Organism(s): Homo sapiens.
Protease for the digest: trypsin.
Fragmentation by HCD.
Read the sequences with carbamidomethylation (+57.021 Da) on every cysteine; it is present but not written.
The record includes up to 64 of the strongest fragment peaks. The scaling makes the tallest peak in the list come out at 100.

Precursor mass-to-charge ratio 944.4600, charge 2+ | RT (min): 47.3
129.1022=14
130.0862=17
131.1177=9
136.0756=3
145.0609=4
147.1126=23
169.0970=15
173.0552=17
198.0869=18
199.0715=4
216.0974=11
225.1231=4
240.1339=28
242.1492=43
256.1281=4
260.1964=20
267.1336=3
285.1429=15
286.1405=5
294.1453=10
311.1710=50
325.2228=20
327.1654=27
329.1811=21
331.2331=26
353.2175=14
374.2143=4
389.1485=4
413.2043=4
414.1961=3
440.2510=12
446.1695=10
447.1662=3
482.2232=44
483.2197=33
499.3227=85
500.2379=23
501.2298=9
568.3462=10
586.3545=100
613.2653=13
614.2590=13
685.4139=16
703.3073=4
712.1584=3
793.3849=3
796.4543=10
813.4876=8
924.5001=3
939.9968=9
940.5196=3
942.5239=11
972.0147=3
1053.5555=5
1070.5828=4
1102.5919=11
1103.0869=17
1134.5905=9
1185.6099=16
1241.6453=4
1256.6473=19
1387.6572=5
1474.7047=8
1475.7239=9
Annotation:
m/z 129.1022: y1-H2O
m/z 130.0862: y1-NH3
m/z 145.0609: a1
m/z 147.1126: y1
m/z 169.0970: internal PA
m/z 173.0552: b1
m/z 198.0869: internal QS-H2O
m/z 216.0974: internal QS
m/z 240.1339: internal PAA
m/z 242.1492: internal LQ
m/z 256.1281: internal SPA
m/z 260.1964: y2
m/z 286.1405: b2
m/z 311.1710: internal LQS-H2O
m/z 327.1654: internal SPAA
m/z 329.1811: internal LQS
m/z 331.2331: y3
m/z 353.2175: internal PAAI
m/z 414.1961: b3
m/z 446.1695: internal MADQ
m/z 483.2197: b4-H2O
m/z 499.3227: y5
m/z 501.2298: b4
m/z 568.3462: y6-H2O
m/z 586.3545: y6
m/z 614.2590: b5-H2O
m/z 703.3073: b6
m/z 793.3849: y15-NH3^2
m/z 796.4543: y8-NH3
m/z 813.4876: y8
m/z 942.5239: y9
m/z 1053.5555: y10-NH3
m/z 1070.5828: y10
m/z 1185.6099: y11
m/z 1256.6473: y12
Suggested sequence: (+43.01)-ELQSMADQEQVSPAAIK
ID confidence: 99%
Error: +0.6 ppm
Backbone bonds with an ion: 14 of 16
Source protein: Pyrroline-5-carboxylate reductase 1, mitochondrial (PYCR1, P32322)
Protein positions: 267-283
Species: Homo sapiens
Measured neutral mass: 1886.905 Da